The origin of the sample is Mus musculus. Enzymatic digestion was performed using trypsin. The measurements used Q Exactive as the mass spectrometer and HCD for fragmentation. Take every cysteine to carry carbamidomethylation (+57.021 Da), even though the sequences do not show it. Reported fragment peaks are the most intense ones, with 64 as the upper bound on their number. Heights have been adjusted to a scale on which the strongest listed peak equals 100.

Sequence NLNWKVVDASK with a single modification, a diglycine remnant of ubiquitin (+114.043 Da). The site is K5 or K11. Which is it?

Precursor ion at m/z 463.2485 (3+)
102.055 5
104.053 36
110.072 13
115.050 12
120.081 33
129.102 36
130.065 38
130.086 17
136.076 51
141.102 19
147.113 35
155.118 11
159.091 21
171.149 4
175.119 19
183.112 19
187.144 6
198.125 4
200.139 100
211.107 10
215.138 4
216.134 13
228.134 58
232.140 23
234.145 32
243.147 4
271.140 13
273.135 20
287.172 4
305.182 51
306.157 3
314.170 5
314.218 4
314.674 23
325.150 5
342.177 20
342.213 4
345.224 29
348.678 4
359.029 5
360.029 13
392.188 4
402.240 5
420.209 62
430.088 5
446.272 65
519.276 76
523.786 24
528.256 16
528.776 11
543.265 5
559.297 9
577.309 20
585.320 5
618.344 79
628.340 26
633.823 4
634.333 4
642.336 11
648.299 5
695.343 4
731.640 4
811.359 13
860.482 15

K5 is the site: NLNWK(+114.04)VVDASK. What is seen for y4 at 420.209, y5 at 519.276 and y6 at 618.344 fits K5 and does not fit K11.

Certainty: 99%
Assignments: 129.102 -> y1-18; 130.086 -> y1-17; 147.113 -> y1; 159.091 -> W immonium; 200.139 -> a2; 211.107 -> b2-17; 216.134 -> y2-18; 228.134 -> b2; 234.145 -> y2; 287.172 -> y3-18; 305.182 -> y3; 314.170 -> internal VVD; 314.218 -> internal K(+114.04)V-28; 325.150 -> b3-17; 342.177 -> b3; 342.213 -> internal K(+114.04)V; 420.209 -> y4; 519.276 -> y5; 523.786 -> y8^2; 528.256 -> b4; 543.265 -> internal NWK(+114.04); 618.344 -> y6; 628.340 -> y10-18^2; 642.336 -> internal NWK(+114.04)V; 860.482 -> y7